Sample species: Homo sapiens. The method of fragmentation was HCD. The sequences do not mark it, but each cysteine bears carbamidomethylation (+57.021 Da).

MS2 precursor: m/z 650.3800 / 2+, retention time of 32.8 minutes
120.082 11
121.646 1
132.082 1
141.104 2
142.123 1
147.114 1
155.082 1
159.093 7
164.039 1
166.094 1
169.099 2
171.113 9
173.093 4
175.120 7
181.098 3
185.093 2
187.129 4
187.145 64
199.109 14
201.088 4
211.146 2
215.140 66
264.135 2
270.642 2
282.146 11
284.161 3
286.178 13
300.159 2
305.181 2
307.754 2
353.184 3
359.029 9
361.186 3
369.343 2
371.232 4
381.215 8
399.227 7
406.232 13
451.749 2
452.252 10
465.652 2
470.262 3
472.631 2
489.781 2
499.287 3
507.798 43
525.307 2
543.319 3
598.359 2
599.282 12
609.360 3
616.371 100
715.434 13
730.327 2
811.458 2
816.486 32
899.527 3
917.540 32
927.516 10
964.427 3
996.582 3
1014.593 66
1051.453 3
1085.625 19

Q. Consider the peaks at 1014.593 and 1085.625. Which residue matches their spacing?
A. The distance between the peaks is 71.032, which fits the residue mass of alanine (A), 71.037.

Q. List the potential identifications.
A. TLAPTTVPITSAK [90%]

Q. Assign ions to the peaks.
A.
mz,ion
141.104,internal AP-CO
147.114,y(1)
169.099,internal AP
171.113,internal PT-CO
181.098,internal PT-H2O
187.145,a(2)
199.109,internal PT
211.146,internal PI
215.140,b(2)
282.146,internal PTT-H2O
286.178,b(3)
300.159,internal PTT
305.181,y(3)
399.227,internal PTTV
406.232,y(4)
470.262,internal PITSA
499.287,y(10)-NH3²⁺
507.798,y(10)²⁺
543.319,y(11)²⁺
598.359,y(6)-H2O
609.360,internal PTTVPI
616.371,y(6)
715.434,y(7)
816.486,y(8)
899.527,y(9)-H2O
917.540,y(9)
996.582,y(10)-H2O
1014.593,y(10)
1085.625,y(11)